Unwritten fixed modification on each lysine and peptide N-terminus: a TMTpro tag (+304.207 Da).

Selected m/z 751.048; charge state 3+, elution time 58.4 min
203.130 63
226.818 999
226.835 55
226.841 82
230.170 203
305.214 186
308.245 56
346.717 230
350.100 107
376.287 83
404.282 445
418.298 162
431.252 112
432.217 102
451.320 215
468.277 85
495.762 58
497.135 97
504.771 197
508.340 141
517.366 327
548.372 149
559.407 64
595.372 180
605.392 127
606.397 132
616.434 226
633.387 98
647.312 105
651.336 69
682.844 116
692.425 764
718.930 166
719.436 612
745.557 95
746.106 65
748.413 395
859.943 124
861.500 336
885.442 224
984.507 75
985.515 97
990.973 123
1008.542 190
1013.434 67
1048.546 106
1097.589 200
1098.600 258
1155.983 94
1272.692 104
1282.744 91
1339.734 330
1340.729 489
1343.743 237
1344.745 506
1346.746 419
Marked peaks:
- y1 +K, 451.320
- y2 +G, 508.340
- y3 +S, 595.372
- y4 +P, 692.425
- y4^2, 346.717
- b1 +I, 418.298
- b4 +AGS, 633.387
- b5 +D, 748.413
- b6 +I, 861.500
- b7 +M[Oxidation], 1008.542
- a4, 605.392
- tag ion, 305.214
Suggested sequence: IAGSDIM[Oxidation]MSDAM[Oxidation]PSGK, 0.55 / IAGSDIM[Oxidation]M[Oxidation]SDAMPSGK, 0.40
Localization is not certain.
Likely interfering peptide: VIVPVQEGAER [z=2] - y4 432.217, b2 517.366, b3 616.434, y8 885.442, y9 984.507, y10 1097.589

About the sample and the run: The proteins had been digested by trypsin. The data come from Orbitrap Fusion Lumos.